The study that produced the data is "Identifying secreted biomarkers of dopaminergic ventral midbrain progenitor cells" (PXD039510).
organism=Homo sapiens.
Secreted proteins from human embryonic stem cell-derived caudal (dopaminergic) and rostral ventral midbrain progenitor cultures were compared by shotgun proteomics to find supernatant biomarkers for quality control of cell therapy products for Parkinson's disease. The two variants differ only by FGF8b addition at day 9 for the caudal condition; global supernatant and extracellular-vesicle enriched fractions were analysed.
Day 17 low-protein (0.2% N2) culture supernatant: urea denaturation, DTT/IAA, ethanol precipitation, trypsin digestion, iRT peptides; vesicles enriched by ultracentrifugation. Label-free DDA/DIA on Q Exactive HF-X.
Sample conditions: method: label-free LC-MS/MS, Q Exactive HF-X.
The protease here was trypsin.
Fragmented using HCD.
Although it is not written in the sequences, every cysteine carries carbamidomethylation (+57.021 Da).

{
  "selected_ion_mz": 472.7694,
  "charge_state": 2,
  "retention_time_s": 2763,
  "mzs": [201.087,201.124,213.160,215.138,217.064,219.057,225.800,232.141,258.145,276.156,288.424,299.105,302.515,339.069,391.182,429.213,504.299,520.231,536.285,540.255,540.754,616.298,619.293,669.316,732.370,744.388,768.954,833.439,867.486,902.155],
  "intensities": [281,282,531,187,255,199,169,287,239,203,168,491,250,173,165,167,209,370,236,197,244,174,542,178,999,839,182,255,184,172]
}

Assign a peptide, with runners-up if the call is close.
1. VLIVEDEK (99%)

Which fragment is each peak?
mz,ion
276.156,y2
391.182,y3
520.231,y4
619.293,y5
732.370,y6
213.160,b2
258.145,y2-H2O

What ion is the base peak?
The ion at m/z 732.370 is y6, corresponding to the last 6 residues (IVEDEK), charge 1+.

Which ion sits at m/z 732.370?
The peak at m/z 732.370 is the ion y6, which here means the last 6 residues (IVEDEK), charge 1+.

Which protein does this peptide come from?
A disintegrin and metalloproteinase with thrombospondin motifs 8 (ADAMTS8, Q9UP79), residues 270 to 277.